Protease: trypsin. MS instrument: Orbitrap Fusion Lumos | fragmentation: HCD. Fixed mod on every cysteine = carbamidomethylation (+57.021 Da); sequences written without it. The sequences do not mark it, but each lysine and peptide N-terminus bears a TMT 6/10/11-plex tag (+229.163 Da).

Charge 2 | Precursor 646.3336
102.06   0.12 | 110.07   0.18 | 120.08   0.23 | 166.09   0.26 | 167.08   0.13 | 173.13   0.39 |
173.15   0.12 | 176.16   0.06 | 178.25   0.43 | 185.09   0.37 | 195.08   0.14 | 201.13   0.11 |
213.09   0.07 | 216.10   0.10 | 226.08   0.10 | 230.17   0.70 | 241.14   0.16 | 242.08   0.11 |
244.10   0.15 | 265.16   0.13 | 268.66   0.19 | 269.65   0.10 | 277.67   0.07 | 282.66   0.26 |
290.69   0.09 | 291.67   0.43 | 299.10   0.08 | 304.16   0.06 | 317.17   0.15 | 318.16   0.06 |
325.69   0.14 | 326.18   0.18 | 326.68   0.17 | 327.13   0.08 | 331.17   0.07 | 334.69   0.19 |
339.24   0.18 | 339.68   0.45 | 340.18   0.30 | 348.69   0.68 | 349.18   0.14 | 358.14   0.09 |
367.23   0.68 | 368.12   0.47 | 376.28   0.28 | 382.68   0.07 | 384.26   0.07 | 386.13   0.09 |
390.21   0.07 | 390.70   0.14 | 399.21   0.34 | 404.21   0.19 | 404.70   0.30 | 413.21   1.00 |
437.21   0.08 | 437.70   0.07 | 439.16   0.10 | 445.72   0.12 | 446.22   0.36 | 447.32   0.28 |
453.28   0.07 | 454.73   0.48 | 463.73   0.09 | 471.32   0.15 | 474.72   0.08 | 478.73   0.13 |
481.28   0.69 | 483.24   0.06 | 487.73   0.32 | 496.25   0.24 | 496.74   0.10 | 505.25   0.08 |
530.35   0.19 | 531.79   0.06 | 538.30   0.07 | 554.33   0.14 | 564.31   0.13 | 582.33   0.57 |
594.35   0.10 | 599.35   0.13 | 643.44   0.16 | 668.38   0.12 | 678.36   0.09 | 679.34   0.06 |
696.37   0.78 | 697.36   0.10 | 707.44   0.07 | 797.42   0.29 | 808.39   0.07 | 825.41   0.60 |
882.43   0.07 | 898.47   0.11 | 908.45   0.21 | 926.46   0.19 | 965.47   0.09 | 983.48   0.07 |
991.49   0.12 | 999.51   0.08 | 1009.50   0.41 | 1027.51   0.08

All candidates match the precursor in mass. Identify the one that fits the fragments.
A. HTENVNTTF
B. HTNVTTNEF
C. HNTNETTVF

Answer: C

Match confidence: secure, 99%
Peak annotations:
  166.09 y1
  265.16 y2
  367.23 b1
  481.28 b2
  582.33 b3
  696.37 b4
  348.69 b4(2+)
  825.41 b5
  413.21 b5(2+)
  926.46 b6
  463.73 b6(2+)
  1027.51 b7
  564.31 b3-18
  678.36 b4-18
  679.34 b4-17
  339.68 b4-18(2+)
  340.18 b4-17(2+)
  808.39 b5-17
  404.21 b5-18(2+)
  404.70 b5-17(2+)
  908.45 b6-18
  454.73 b6-18(2+)
  1009.50 b7-18
  505.25 b7-18(2+)
  339.24 a1
  453.28 a2
  554.33 a3
  668.38 a4
  797.42 a5
  898.47 a6
  999.51 a7
  173.13 int TV-28
  201.13 int TV
  216.10 int NT
  226.08 int NE-18
  244.10 int NE
  102.06 immonium E
  110.07 immonium H
  120.08 immonium F
  230.17 cleaved tag